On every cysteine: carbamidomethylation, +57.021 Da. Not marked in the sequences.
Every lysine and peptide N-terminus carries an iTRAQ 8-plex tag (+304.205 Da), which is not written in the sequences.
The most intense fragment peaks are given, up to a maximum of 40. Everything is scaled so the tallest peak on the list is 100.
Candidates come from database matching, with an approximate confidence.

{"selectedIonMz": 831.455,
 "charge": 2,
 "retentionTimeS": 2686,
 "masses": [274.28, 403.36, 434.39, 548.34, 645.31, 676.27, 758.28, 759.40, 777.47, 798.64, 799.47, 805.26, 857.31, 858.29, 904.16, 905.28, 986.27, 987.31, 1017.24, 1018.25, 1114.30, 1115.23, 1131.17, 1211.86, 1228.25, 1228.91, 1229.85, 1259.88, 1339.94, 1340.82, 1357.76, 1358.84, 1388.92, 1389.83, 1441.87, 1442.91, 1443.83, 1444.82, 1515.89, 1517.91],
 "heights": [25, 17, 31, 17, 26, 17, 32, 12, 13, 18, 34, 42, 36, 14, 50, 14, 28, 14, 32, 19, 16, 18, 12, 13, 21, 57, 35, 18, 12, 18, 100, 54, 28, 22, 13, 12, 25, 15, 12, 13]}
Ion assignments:
ion	m/z
y2	274.28
y3	403.36
b1	434.39
b2	548.34
y5	645.31
b3	676.27
y6	758.28
y6 iso1	759.40
a4	777.47
b4	805.26
y7	857.31
y7 iso1	858.29
b5	904.16
b5 iso1	905.28
y8	986.27
y8 iso1	987.31
b6	1017.24
b6 iso1	1018.25
y9	1114.30
y10	1228.91
y10 iso1	1229.85
Potential peptides:
1. ENQEVILEEVR | firm, 99%
Matched intensity: 55%
Bonds covered: 8 of 10
From protein: Sortilin-related receptor (Sorl1, P0DSP1)
Protein positions: 288-298
Observed mass: 1660.895 Da

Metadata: Origin (species): Rattus rattus. Sample details: material: INS-1E insulinoma cells; strain: INS-1E. The protease here was trypsin. Fragment spectra were generated by CID and measured on LTQ Orbitrap Velos. Expect fragment mass errors of up to 0.5 m/z.